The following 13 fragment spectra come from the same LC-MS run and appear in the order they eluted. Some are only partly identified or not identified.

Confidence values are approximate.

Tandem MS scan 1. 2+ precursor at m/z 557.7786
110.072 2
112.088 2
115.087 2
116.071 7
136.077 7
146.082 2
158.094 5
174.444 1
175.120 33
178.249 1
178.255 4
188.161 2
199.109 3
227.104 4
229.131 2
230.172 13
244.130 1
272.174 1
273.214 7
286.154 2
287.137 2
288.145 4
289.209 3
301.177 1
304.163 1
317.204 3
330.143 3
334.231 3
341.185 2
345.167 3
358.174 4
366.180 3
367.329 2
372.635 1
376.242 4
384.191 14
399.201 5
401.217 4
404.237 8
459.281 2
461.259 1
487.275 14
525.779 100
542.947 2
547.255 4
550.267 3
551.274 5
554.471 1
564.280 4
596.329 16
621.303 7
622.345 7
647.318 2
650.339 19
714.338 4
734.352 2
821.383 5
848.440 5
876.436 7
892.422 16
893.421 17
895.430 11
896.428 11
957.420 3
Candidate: [TMT6plex]-SSM[Oxidation]YPER - 0.99
Theoretical neutral mass: 1113.5327 Da
Intensity explained: 59%
Protein: UPF0182 protein DSY1630 (DSY1630, Q24X23)
Labelled peaks:
175.120 → y1+
304.163 → y2+
401.217 → y3+
564.280 → y4+
317.204 → b1+
404.237 → b2+
551.274 → b3+
714.338 → b4+
158.094 → y1-NH3+
286.154 → y2-H2O+
287.137 → y2-NH3+
384.191 → y3-NH3+
547.255 → y4-NH3+
647.318 → y5-CH4SO+
734.352 → y6-CH4SO+
487.275 → b3-CH4SO+
650.339 → b4-CH4SO+
876.436 → b6-CH4SO+
289.209 → a1+
376.242 → a2+
525.779 → prec-CH4SO++
112.088 → imm(R-NH3)
136.077 → imm(Y)
230.172 → cleaved tag

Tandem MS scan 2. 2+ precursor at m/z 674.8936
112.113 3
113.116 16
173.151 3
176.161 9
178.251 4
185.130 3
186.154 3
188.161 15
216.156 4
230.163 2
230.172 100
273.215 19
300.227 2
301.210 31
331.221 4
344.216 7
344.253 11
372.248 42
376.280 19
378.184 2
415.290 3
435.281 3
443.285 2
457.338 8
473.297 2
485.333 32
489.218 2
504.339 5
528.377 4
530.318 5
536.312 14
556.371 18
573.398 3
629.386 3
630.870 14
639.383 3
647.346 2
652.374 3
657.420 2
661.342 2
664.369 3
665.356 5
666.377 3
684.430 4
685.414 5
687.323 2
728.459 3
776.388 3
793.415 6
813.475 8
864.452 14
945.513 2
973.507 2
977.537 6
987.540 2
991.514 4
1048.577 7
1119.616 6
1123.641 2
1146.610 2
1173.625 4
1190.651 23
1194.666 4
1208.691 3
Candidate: [TMT6plex]-AALAQQ[Deamidated]C[Carbamidomethyl]K[TMT6plex] - 0.90 or [TMT6plex]-AALAQ[Deamidated]QC[Carbamidomethyl]K[TMT6plex] - 0.10
The fragments leave the site open.
Theoretical neutral mass: 1347.7586 Da
Intensity explained: 65%
Protein: Uroporphyrinogen decarboxylase (URO-D) domain-containing protein (Dhaf_0721, B8FVZ9)
Labelled peaks, assuming the first:
376.280 → y1+
536.312 → y2+
665.356 → y3+
793.415 → y4+
864.452 → y5+
977.537 → y6+
1048.577 → y7+
301.210 → b1+
372.248 → b2+
485.333 → b3+
556.371 → b4+
684.430 → b5+
813.475 → b6+
973.507 → b7+
647.346 → y3-H2O+
776.388 → y4-NH3+
273.215 → a1+
344.253 → a2+
457.338 → a3+
528.377 → a4+
945.513 → a7+
666.377 → prec-NH3++
185.130 → int. AL
230.172 → cleaved tag

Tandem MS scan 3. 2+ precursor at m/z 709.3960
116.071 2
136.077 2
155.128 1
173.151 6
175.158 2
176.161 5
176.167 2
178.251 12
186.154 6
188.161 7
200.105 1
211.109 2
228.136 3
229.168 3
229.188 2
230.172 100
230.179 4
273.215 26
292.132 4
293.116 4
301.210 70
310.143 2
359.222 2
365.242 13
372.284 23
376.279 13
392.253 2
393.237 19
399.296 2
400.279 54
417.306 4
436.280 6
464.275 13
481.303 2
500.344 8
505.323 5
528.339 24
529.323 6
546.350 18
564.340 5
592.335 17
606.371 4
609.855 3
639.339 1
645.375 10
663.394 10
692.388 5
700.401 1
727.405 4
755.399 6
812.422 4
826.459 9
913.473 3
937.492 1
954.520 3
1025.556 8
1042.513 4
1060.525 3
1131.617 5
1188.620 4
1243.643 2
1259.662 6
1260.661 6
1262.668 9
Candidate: [TMT6plex]-YAQYGTEK[TMT6plex] - 0.99
Theoretical neutral mass: 1416.7655 Da
Intensity explained: 41%
Protein: NADH dehydrogenase (Quinone) (Dhaf_1397, B8FNS8)
Labelled peaks:
376.279 → y1+
505.323 → y2+
606.371 → y3+
663.394 → y4+
826.459 → y5+
954.520 → y6+
1025.556 → y7+
393.237 → b1+
464.275 → b2+
592.335 → b3+
755.399 → b4+
812.422 → b5+
913.473 → b6+
1042.513 → b7+
937.492 → y6-NH3+
365.242 → a1+
436.280 → a2+
564.340 → a3+
727.405 → a4+
136.077 → imm(Y)
230.172 → cleaved tag

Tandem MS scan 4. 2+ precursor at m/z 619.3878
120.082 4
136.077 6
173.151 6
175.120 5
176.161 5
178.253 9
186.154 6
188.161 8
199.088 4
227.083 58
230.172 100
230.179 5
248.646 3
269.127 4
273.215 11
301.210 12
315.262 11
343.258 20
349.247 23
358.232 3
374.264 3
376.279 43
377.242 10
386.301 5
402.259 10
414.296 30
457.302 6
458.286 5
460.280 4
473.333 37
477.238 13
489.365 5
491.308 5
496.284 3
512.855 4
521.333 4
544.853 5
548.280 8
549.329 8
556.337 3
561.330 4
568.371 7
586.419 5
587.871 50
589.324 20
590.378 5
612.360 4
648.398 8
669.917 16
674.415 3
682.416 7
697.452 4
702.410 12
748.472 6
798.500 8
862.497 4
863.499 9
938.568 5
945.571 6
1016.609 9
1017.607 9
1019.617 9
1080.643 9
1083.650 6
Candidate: [TMT6plex]-ATFVVDK[TMT6plex] - 0.98
Theoretical neutral mass: 1236.7484 Da
Intensity explained: 30%
Protein: Glycosyl transferase group 1 (Dhaf_4496, B8FWJ9)
Labelled peaks:
376.279 → y1+
491.308 → y2+
590.378 → y3+
301.210 → b1+
402.259 → b2+
549.329 → b3+
648.398 → b4+
862.497 → b6+
460.280 → y6-H2O++
273.215 → a1+
374.264 → a2+
521.333 → a3+
120.082 → imm(F)
230.172 → cleaved tag

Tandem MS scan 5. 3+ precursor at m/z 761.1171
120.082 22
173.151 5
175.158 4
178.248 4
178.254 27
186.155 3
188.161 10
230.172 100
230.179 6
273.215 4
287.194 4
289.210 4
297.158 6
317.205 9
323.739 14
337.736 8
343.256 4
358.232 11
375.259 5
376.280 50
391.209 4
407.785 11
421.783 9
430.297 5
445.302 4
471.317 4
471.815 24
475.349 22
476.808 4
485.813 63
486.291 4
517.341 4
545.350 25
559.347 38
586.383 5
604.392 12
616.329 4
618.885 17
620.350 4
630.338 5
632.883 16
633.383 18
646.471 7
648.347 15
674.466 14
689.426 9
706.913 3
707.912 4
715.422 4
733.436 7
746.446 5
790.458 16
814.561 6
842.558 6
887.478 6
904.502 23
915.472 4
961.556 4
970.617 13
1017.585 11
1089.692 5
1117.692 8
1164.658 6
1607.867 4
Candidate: [TMT6plex]-SK[TMT6plex]PAQFFLNGEEVK[TMT6plex] - 0.99
Theoretical neutral mass: 2280.3087 Da
Intensity explained: 69%
Protein: Cell division protein (Dhaf_2994, B8FYU4)
Labelled peaks:
376.280 → y1+
475.349 → y2+
604.392 → y3+
733.436 → y4+
790.458 → y5+
904.502 → y6+
1017.585 → y7+
1164.658 → y8+
1607.867 → y12+
317.205 → b1+
674.466 → b2+
337.736 → b2++
842.558 → b4+
421.783 → b4++
970.617 → b5+
485.813 → b5++
1117.692 → b6+
559.347 → b6++
632.883 → b7++
689.426 → b8++
746.446 → b9++
586.383 → y3-H2O+
715.422 → y4-H2O+
887.478 → y6-NH3+
476.808 → b5-H2O++
289.210 → a1+
646.471 → a2+
814.561 → a4+
1089.692 → a6+
297.158 → int. PAQ
120.082 → imm(F)
230.172 → cleaved tag
633.383 → b7++ M+1

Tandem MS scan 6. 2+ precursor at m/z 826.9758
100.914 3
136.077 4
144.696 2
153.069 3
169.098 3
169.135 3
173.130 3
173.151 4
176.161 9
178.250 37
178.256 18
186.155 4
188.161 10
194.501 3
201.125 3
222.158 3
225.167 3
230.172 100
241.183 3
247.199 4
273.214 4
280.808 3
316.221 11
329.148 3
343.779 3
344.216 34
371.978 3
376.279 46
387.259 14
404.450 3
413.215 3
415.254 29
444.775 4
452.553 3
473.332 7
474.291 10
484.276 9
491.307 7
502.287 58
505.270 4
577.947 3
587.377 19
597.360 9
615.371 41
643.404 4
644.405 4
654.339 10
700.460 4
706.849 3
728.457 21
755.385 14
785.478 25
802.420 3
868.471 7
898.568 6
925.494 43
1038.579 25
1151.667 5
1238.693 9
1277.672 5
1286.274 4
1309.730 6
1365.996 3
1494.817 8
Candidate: [TMT6plex]-QGSILM[Dioxidation]TVDAK[TMT6plex] - 0.25 or [TMT6plex]-QGSIM[Dioxidation]LTVDAK[TMT6plex] - 0.05 or another sequence or form - 0.70
Two adjacent residues could be the other way round.
Labelled peaks, assuming the first:
376.279 → y1+
925.494 → y6+
1038.579 → y7+
1151.667 → y8+
1238.693 → y9+
415.254 → b2+
502.287 → b3+
615.371 → b4+
728.457 → b5+
1277.672 → b10+
643.404 → y4-H2O+
484.276 → b3-H2O+
597.360 → b4-H2O+
387.259 → a2+
474.291 → a3+
587.377 → a4+
700.460 → a5+
173.130 → int. SI-CO
201.125 → int. SI
230.172 → cleaved tag

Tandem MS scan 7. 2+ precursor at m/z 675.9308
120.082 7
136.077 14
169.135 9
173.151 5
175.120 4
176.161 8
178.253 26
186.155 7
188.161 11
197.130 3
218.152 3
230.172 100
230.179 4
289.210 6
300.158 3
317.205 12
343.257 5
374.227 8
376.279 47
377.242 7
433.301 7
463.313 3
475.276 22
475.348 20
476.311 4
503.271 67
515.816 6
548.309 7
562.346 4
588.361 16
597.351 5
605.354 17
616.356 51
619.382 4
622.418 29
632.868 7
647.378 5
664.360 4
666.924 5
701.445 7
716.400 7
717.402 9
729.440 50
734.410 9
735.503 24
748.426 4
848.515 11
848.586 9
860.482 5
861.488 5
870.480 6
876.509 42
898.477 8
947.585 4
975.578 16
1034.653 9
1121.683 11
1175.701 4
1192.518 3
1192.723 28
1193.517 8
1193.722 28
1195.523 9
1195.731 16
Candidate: [TMT6plex]-SGEILFVK[TMT6plex] - 0.99
Theoretical neutral mass: 1349.8324 Da
Intensity explained: 62%
Protein: CRISPR-associated protein, CT1132 family (Dhaf_3938, B8FSG4)
Labelled peaks:
376.279 → y1+
475.348 → y2+
622.418 → y3+
735.503 → y4+
848.586 → y5+
1034.653 → y7+
317.205 → b1+
374.227 → b2+
503.271 → b3+
616.356 → b4+
729.440 → b5+
876.509 → b6+
975.578 → b7+
289.210 → a1+
475.276 → a3+
588.361 → a4+
701.445 → a5+
848.515 → a6+
947.585 → a7+
666.924 → prec-H2O++
300.158 → int. GEI
120.082 → imm(F)
230.172 → cleaved tag

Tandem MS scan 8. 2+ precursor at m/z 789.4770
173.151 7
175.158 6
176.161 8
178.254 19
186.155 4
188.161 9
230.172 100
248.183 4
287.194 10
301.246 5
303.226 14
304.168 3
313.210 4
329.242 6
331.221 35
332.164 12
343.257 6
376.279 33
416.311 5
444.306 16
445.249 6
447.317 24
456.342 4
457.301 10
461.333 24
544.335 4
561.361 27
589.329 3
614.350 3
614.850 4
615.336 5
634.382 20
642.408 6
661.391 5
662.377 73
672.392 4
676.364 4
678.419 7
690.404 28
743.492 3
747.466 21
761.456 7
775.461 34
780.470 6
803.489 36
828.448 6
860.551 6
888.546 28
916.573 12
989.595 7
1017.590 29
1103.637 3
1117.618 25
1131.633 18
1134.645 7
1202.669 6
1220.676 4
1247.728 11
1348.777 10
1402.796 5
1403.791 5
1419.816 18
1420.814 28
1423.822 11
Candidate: [TMT6plex]-TLW[Dioxidation]ILENAK[TMT6plex] - 0.90
Theoretical neutral mass: 1576.9230 Da
Intensity explained: 72%
Protein: Outer membrane efflux protein (Dhaf_4479, B8FWI2)
Labelled peaks:
376.279 → y1+
447.317 → y2+
561.361 → y3+
690.404 → y4+
803.489 → y5+
916.573 → y6+
1134.645 → y7+
1247.728 → y8+
331.221 → b1+
444.306 → b2+
662.377 → b3+
775.461 → b4+
888.546 → b5+
1017.590 → b6+
1131.633 → b7+
1202.669 → b8+
544.335 → y3-NH3+
672.392 → y4-H2O+
1117.618 → y7-NH3+
303.226 → a1+
416.311 → a2+
634.382 → a3+
747.466 → a4+
860.551 → a5+
989.595 → a6+
1103.637 → a7+
780.470 → prec-H2O++
304.168 → int. LW[Dioxidation]-CO
332.164 → int. LW[Dioxidation]
445.249 → int. LW[Dioxidation]I
230.172 → cleaved tag

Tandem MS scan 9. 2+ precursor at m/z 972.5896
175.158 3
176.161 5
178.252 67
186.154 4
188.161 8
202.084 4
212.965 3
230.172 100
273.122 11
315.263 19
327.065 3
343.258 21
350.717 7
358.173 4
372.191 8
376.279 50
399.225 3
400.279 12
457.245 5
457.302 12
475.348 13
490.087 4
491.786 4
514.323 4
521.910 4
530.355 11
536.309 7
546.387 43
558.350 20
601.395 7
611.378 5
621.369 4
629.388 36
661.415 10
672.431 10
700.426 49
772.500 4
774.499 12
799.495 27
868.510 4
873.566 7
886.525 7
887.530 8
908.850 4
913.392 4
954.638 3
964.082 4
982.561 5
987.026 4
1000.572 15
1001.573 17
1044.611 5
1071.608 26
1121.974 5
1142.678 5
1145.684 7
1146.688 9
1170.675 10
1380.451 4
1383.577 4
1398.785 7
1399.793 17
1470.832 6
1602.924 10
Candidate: [TMT6plex]-LGGTAAVSNAVIDAVK[TMT6plex] - 0.99
Theoretical neutral mass: 1943.1457 Da
Intensity explained: 75%
Protein: Putative cell wall binding repeat 2-containing protein (Dhaf_4483, B8FWI6)
Labelled peaks:
376.279 → y1+
475.348 → y2+
546.387 → y3+
661.415 → y4+
774.499 → y5+
873.566 → y6+
1145.684 → y9+
343.258 → b1+
400.279 → b2+
457.302 → b3+
558.350 → b4+
629.388 → b5+
700.426 → b6+
799.495 → b7+
886.525 → b8+
1000.572 → b9+
1071.608 → b10+
1170.675 → b11+
1398.785 → b13+
611.378 → b5-H2O+
868.510 → b8-H2O+
982.561 → b9-H2O+
315.263 → a1+
530.355 → a4+
601.395 → a5+
672.431 → a6+
1142.678 → a11+
964.082 → prec-NH3++
202.084 → int. SN
273.122 → int. SNA
372.191 → int. AVSN
399.225 → int. AVID
230.172 → cleaved tag
887.530 → b8+ M+1
1001.573 → b9+ M+1
1146.688 → y9+ M+1

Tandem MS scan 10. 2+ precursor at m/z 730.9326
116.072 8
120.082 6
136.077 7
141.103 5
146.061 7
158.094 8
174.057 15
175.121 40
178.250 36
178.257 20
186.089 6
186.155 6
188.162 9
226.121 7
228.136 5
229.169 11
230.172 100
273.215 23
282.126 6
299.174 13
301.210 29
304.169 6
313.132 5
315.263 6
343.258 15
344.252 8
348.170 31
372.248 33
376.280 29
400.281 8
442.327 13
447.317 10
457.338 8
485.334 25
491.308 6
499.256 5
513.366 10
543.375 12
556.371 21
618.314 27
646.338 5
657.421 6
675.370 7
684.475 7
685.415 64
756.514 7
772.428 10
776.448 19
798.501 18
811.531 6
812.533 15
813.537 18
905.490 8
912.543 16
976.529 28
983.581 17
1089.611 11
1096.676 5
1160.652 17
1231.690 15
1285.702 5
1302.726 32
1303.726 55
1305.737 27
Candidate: [TMT6plex]-AAIAEINALW[Trp->Kynurenin]R - 0.90
Theoretical neutral mass: 1459.8350 Da
Intensity explained: 54%
Protein: tRNA uridine 5-carboxymethylaminomethyl modification enzyme MnmG (mnmG, B8G0L2)
Labelled peaks:
175.121 → y1+
776.448 → y6+
905.490 → y7+
976.529 → y8+
1089.611 → y9+
1160.652 → y10+
301.210 → b1+
372.248 → b2+
485.334 → b3+
556.371 → b4+
685.415 → b5+
798.501 → b6+
912.543 → b7+
983.581 → b8+
1096.676 → b9+
158.094 → y1-NH3+
348.170 → y2-NH3+
646.338 → y5-NH3+
273.215 → a1+
344.252 → a2+
457.338 → a3+
657.421 → a5+
186.089 → int. NA
228.136 → int. IN
299.174 → int. INA
304.169 → int. LW[Trp->Kynurenin]
230.172 → cleaved tag

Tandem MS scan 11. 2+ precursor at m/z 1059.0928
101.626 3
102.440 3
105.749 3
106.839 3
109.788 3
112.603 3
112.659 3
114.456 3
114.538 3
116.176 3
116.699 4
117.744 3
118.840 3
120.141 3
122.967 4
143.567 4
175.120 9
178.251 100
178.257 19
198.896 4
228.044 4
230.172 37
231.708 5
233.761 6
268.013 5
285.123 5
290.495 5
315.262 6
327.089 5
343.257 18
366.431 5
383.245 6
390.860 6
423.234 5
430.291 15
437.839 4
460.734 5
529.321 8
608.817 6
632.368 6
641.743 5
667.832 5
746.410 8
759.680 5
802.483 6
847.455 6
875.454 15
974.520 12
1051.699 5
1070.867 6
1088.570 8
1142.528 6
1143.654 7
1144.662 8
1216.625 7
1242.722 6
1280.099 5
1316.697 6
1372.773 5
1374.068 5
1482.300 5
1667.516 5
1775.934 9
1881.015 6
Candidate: [TMT6plex]-LSW[Oxidation]NEVNQVILVGGSTR - 0.90
Theoretical neutral mass: 2116.1480 Da
Intensity explained: 35%
Protein: Chaperone protein DnaK (dnaK, B8FUN4)
Labelled peaks:
175.120 → y1+
802.483 → y8+
1143.654 → y11+
1242.722 → y12+
343.257 → b1+
430.291 → b2+
632.368 → b3+
746.410 → b4+
875.454 → b5+
974.520 → b6+
1088.570 → b7+
1216.625 → b8+
315.262 → a1+
847.455 → a5+
230.172 → cleaved tag
1144.662 → y11+ M+1

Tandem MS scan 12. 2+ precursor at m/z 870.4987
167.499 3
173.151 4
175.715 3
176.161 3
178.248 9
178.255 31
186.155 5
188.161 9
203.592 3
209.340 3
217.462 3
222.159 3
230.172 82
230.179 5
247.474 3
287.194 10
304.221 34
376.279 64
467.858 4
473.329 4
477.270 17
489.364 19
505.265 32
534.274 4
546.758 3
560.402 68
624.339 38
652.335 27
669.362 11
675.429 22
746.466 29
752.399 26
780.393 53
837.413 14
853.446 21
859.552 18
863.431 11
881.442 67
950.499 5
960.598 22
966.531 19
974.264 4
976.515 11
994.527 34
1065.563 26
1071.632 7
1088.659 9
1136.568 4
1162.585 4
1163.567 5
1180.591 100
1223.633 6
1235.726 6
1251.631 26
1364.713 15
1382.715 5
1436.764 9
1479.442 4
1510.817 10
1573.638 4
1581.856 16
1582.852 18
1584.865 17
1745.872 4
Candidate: [TMT6plex]-GW[Dioxidation]FQTIADALK[TMT6plex] - 0.90
Theoretical neutral mass: 1738.9660 Da
Intensity explained: 78%
Protein: NADH-quinone oxidoreductase subunit H (nuoH, Q24UB9)
Labelled peaks:
376.279 → y1+
489.364 → y2+
560.402 → y3+
675.429 → y4+
746.466 → y5+
859.552 → y6+
960.598 → y7+
1088.659 → y8+
1235.726 → y9+
287.194 → b1+
505.265 → b2+
652.335 → b3+
780.393 → b4+
881.442 → b5+
994.527 → b6+
1065.563 → b7+
1180.591 → b8+
1251.631 → b9+
1364.713 → b10+
1071.632 → y8-NH3+
1436.764 → y10-NH3+
863.431 → b5-H2O+
976.515 → b6-H2O+
1162.585 → b8-H2O+
1163.567 → b8-NH3+
477.270 → a2+
624.339 → a3+
752.399 → a4+
853.446 → a5+
966.531 → a6+
1223.633 → a9+
230.172 → cleaved tag

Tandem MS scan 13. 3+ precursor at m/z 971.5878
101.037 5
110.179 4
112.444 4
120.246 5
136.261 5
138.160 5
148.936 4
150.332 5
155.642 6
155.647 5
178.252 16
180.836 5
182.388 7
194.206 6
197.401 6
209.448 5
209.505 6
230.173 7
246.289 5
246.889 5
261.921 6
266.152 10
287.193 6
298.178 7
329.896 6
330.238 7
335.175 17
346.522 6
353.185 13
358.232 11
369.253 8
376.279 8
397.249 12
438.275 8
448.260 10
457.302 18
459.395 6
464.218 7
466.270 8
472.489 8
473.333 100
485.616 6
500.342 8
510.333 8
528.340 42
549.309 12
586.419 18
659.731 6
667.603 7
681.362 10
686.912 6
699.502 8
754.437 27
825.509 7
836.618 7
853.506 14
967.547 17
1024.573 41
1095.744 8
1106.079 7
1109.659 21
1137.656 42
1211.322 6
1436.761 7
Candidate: [TMT6plex]-GAVAPEVNGLPPASITNPSLVIIPK[TMT6plex] - 0.99
Theoretical neutral mass: 2911.7152 Da
Intensity explained: 64%
Protein: 4Fe-4S ferredoxin iron-sulfur binding domain protein (Dhaf_3360, B8G2M8)
Labelled peaks:
376.279 → y1+
473.333 → y2+
586.419 → y3+
699.502 → y4+
1095.744 → y8+
287.193 → b1+
358.232 → b2+
457.302 → b3+
528.340 → b4+
754.437 → b6+
853.506 → b7+
967.547 → b8+
1024.573 → b9+
1137.656 → b10+
510.333 → b4-H2O+
330.238 → a2+
500.342 → a4+
825.509 → a7+
1109.659 → a10+
266.152 → int. PPA
298.178 → int. PSL
353.185 → int. PPAS
397.249 → int. PSLV
466.270 → int. PPASI
230.173 → cleaved tag

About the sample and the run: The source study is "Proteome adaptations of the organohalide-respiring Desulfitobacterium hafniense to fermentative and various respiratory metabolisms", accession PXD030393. Sample organism: Desulfitobacterium hafniense DCB-2. Sample conditions: strain: DCB-2; material: cells; extract: OFF-Gel peptide fraction; fraction: 07. The proteins had been digested by trypsin. Instrument: Orbitrap Fusion Lumos (fragmentation by HCD).